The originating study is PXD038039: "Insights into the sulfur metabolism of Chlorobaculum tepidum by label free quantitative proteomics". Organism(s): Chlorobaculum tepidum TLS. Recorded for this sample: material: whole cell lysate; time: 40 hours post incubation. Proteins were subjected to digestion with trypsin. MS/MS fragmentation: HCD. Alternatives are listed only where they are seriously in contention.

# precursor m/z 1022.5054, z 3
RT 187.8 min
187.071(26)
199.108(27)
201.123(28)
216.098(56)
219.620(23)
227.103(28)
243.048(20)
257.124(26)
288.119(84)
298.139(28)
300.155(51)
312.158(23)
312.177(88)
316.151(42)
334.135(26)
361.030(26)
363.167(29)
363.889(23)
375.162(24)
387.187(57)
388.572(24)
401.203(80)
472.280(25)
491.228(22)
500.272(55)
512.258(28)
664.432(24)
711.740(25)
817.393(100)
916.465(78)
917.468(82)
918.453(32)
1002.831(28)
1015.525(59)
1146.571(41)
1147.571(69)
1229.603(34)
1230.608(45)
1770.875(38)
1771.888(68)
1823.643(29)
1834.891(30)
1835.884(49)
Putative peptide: VTDALITNFQQPETTLM(+15.99)MVVSAFAEHR, strong
Formula: C134H213N35O43S2
Theoretical neutral mass: 3064.4998 Da
Error: -1.8 ppm
Intensity explained: 69%
Bond coverage: 11 of 26
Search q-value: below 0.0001
Taxon: Chlorobaculum tepidum
Precursor neutral mass: 3064.494 Da
Stretches of unproven order: V1-T2, I6-Q11, P12-M17, S21-F23, A24-E25, H26-R27
Labelled peaks:
  312.177 y2
  512.258 y4
  817.393 y7
  916.465 y8
  1015.525 y9
  1146.571 y10
  1834.891 y16
  201.123 b2
  316.151 b3
  387.187 b4
  500.272 b5
  1229.603 y11-CH4SO
  1770.875 y16-CH4SO
  298.139 b3-H2O
  472.280 a5
  288.119 int. TDA
  300.155 int. DAL
  363.167 int. TNF
  401.203 int. TDAL
  491.228 int. TNFQ
  917.468 y8 iso1
  1230.608 y11-CH4SO iso1
  1771.888 y16-CH4SO iso1
  1835.884 y16 iso1